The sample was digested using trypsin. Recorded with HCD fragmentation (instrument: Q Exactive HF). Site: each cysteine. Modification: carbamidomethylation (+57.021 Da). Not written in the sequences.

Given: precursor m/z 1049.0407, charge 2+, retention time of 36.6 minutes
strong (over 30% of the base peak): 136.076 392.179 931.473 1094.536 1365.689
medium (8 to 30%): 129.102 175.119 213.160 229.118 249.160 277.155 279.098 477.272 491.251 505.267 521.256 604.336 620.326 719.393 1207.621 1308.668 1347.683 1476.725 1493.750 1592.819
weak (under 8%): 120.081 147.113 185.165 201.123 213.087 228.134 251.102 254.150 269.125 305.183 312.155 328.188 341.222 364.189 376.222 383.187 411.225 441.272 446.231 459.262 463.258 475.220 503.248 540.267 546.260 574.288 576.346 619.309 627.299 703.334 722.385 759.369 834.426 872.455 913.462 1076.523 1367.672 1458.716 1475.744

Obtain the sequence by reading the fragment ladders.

The precursor appears at m/z 1049.0407 with charge 2+; its neutral mass is 2096.067 Da.

y ladder (C-terminus first), start = water + proton (19.018):
y1 147.113: +128.095 = K
y3 305.183: +158.070 = perhaps A + S, or G + T (order unknown)
y5 521.256: +216.073 = perhaps D + T, or E + S (order unknown)
y6 620.326: +99.070 = V
y7 719.393: +99.067 = V
y8 834.426: +115.033 = D
y9 931.473: +97.047 = P
y10 1094.536: +163.063 = Y
y11 1207.621: +113.085 = L/I
y12 1308.668: +101.047 = T
y13 1365.689: +57.021 = G
y14 1493.750: +128.061 = Q
y15 1592.819: +99.069 = V
The whole peptide (MH+) lies 504.26 above the last y ion, matching a stretch of undetermined residues

Stepping through the b ions from the N-terminus, beginning from a proton (1.007):
b2 229.118: +228.111 = perhaps D + L/I, or E + V, or M + P (order unknown)
b3 392.179: +163.061 = Y
b4 505.267: +113.088 = L/I
b5 604.336: +99.069 = V

The steps fix <gap 228.111>YLVQGTLYPDVV<gap 216.073><gap 158.070>K, where a mass stands for residues that they leave open. L is written for L/I.

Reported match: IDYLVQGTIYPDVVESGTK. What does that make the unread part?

- ID: calculated 228.111, observed 228.111
- ES: calculated 216.075, observed 216.073
- GT: calculated 158.069, observed 158.070
Total: 2096.068 Da calculated, 2096.067 Da from the precursor.

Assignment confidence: secure
Explained peaks:
m/z 392.179: b3
m/z 136.076: imm Y
m/z 931.473: y9
m/z 1094.536: y10
m/z 1365.689: y13
m/z 1476.725: y14-NH3
m/z 505.267: b4
m/z 491.251: DYLV internal
m/z 521.256: y5
m/z 229.118: b2
m/z 1493.750: y14
m/z 719.393: y7
m/z 277.155: YL internal
m/z 620.326: y6
m/z 1207.621: y11
m/z 477.272: a4
m/z 249.160: YL-CO internal
m/z 1308.668: y12
m/z 279.098: DY internal
m/z 1592.819: y15
m/z 604.336: b5
m/z 1347.683: y13-H2O
m/z 129.102: y1-H2O
m/z 213.160: LV internal
m/z 1475.744: y14-H2O
m/z 228.134: VQ internal
m/z 312.155: PDV internal
m/z 411.225: PDVV internal
m/z 872.455: b8-H2O
m/z 185.165: LV-CO internal
m/z 328.188: VVE internal
m/z 540.267: PDVVE internal
m/z 913.462: y9-H2O
m/z 147.113: y1
m/z 1076.523: y10-H2O
m/z 376.222: YLV internal
m/z 201.123: a2
m/z 213.087: PD internal
m/z 475.220: YPDV internal
m/z 251.102: DY-CO internal
m/z 305.183: y3
m/z 503.248: y5-H2O
m/z 364.189: a3
m/z 834.426: y8
m/z 627.299: PDVVES internal